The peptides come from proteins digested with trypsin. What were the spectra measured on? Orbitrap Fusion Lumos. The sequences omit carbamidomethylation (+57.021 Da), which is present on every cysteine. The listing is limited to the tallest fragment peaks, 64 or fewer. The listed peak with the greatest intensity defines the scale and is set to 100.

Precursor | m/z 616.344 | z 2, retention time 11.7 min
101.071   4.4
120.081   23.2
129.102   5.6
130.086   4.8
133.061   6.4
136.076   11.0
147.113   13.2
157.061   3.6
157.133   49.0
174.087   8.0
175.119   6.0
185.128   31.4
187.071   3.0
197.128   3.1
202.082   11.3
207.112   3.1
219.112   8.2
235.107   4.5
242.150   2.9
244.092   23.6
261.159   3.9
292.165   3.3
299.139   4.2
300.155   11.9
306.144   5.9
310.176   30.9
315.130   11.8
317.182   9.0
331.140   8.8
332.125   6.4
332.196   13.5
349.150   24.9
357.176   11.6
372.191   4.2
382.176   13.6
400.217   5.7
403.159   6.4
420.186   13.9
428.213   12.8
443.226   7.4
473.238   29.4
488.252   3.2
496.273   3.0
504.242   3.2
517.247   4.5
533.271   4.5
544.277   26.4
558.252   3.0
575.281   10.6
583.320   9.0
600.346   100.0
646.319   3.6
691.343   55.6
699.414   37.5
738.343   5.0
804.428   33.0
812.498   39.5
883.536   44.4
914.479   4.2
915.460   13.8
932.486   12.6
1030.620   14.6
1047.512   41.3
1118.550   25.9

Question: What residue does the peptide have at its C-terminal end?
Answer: Arginine, R.

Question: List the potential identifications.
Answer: NSFALVPSLQR
Chance of being right: 0.99
Other contenders: none close

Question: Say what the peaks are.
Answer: 101.071 (Imm-Q), 120.081 (Imm-F), 174.087 (a2), 175.119 (y1), 202.082 (b2), 292.165 (y5-17^2+), 306.144 (internal-SFA), 331.140 (b3-18), 332.125 (b3-17), 332.196 (internal-FAL), 349.150 (b3), 403.159 (b4-17), 420.186 (b4), 533.271 (b5), 583.320 (y5-17), 600.346 (y5), 699.414 (y6), 812.498 (y7), 883.536 (y8)

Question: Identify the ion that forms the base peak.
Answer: m/z 600.346: y5, the last 5 residues (PSLQR), charge 1+.

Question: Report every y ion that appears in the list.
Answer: y1, y5, y6, y7 and y8.